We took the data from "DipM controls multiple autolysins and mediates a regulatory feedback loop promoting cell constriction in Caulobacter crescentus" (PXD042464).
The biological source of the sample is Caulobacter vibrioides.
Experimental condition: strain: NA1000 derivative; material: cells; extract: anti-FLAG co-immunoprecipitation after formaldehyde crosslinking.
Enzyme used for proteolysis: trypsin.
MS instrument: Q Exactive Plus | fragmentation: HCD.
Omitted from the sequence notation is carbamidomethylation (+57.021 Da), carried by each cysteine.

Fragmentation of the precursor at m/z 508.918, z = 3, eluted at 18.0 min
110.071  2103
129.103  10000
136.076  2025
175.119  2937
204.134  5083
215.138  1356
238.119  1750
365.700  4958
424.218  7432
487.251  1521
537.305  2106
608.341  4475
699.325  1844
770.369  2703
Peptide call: KATGEPDAM[Oxidation]AIGYGK
Probability: 0.99
PTMs: oxidation on M9
Calculated mass: 1523.7290 Da
Source protein: Acetyl-coenzyme A carboxylase carboxyl transferase subunit beta (accD, B8H660)
Location: 121-135
Organism: Caulobacter vibrioides
Order not fixed by the main ion series: K1-E5, P6-D7, G12-Y13, G14-K15
Peaks accounted for: y1-H2O = 129.103, Y immonium = 136.076, y2 = 204.134, y4 = 424.218, b5 = 487.251, y5 = 537.305, y6 = 608.341, b7 = 699.325, b8 = 770.369